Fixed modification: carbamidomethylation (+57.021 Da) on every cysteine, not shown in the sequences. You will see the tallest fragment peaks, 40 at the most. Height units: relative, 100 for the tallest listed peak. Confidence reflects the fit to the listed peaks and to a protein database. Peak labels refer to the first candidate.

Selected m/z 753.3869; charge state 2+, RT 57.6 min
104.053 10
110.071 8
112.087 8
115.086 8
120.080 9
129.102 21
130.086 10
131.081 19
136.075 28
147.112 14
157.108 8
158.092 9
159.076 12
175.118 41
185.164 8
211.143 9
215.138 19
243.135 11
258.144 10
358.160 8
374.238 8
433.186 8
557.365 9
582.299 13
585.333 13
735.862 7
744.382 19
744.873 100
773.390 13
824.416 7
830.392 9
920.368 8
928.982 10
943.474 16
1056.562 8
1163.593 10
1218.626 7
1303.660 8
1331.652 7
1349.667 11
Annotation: {"y1 +R": 175.118, "y11": 1218.626, "y12 +M": 1349.667, "b7": 830.392, "b8 +L": 943.474, "b9 +I": 1056.562, "b12 +SGM": 1331.652, "y1-H2O": 157.108, "y1-NH3": 158.092, "y4-NH3": 433.186, "a12": 1303.660, "prec-H2O++": 744.382, "prec-NH3++": 744.873, "internal-ISG": 258.144, "immonium M": 104.053, "immonium R-NH3": 112.087}
Putative IDs:
1) RMQNSNVLISGMR | 99%
PTMs: none
Elemental formula: C60H108N22O19S2
Intensity explained: 50%
Organism: Sparus aurata
Precursor neutral mass: 1504.759 Da
Order not shown by the fragments: Q3-V7, S10-M12

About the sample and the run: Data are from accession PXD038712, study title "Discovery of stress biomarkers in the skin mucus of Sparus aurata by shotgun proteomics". The sample comes from Sparus aurata. Sample conditions: material: skin mucus; treatment: hypoxia. Cleaved with trypsin. The instrument used was Q Exactive.